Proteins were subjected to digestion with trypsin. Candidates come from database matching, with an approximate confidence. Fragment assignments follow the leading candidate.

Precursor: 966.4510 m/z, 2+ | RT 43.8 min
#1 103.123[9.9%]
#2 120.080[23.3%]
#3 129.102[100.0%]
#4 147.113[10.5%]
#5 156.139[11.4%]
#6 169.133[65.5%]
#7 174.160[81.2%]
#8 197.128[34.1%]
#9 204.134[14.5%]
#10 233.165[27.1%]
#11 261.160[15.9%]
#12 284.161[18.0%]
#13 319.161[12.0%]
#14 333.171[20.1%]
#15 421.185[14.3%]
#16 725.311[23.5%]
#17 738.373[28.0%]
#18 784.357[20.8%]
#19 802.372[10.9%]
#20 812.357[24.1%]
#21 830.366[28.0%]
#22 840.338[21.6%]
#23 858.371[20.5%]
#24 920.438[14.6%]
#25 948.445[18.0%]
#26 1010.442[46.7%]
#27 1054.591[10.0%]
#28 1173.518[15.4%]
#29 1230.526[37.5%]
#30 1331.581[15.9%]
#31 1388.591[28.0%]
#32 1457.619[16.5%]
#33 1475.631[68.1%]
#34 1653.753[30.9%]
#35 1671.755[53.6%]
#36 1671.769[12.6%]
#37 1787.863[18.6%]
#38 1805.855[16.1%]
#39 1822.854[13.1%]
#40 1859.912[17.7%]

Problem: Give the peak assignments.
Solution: y1 +K 147.113, y2 +G 204.134, y3 +D 319.161, y6 +NYE 725.311, y7 +D 840.338, y9 +GL 1010.442, y10 +Y 1173.518, y11 +G 1230.526, y12 +T 1331.581, y13 +G 1388.591, y14 +S 1475.631, y16 +PV 1671.755, b2 +LF 261.160, y1-H2O 129.102, y14-H2O 1457.619, y16-H2O 1653.753, a2 233.165, internal PV-CO 169.133, internal PV 197.128, internal PVS 284.161, F immonium 120.080

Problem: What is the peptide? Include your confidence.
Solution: LFPVSGTGYGLDNYEDGK, 0.99

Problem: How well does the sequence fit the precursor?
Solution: Calculated m/z 966.4547 implies an error of -3.8 ppm.

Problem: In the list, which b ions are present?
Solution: b2.

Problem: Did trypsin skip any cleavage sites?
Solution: No missed cleavages.